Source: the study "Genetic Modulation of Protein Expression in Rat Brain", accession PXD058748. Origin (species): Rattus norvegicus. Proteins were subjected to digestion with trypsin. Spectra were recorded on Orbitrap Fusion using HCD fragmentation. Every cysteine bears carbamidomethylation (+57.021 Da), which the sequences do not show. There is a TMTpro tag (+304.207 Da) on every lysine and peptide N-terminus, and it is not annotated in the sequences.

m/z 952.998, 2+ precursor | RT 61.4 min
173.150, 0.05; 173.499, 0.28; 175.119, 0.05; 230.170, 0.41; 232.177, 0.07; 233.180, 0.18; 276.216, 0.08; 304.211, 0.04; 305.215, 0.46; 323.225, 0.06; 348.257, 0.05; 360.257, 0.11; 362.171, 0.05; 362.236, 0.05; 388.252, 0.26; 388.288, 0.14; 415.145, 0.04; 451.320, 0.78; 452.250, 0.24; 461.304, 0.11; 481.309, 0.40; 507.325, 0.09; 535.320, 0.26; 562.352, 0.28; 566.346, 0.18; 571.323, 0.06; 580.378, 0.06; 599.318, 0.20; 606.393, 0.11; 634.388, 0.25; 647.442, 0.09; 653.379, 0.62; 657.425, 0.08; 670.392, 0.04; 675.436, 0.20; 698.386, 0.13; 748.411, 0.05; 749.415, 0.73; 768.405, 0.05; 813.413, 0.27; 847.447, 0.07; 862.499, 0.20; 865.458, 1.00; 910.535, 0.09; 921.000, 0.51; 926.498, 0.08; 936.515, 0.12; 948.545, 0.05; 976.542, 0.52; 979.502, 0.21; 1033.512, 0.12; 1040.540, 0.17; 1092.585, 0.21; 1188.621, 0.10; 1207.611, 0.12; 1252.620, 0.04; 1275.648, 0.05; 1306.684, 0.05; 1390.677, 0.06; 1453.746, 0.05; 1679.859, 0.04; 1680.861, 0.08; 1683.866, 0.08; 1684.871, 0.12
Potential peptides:
1) M[Oxidation]FVDLNPDSDK, confident, 99%
Explained intensity: 66%; Backbone bonds with an ion: 10 of 10; Neutral mass: 1903.981 Da; Order not fixed by the main ion series: none
Ions assigned:
whole tag: 305.215
int FVD: 362.171
int PDSD: 415.145
y(1): 451.320
b(1): 452.250
b(2)-CH4SO: 535.320
y(2): 566.346
a(2): 571.323
b(2): 599.318
b(3)-CH4SO: 634.388
y(3): 653.379
a(3): 670.392
b(3): 698.386
b(4)-CH4SO: 749.415
y(4): 768.405
b(4): 813.413
y(5)-H2O: 847.447
b(5)-CH4SO: 862.499
y(5): 865.458
p-CH4SO++: 921.000
b(5): 926.498
b(6)-CH4SO: 976.542
y(6): 979.502
b(6): 1040.540
y(7): 1092.585
b(8)-CH4SO: 1188.621
y(8): 1207.611
b(8): 1252.620
b(9)-CH4SO: 1275.648
y(9): 1306.684
b(10)-CH4SO: 1390.677
y(10): 1453.746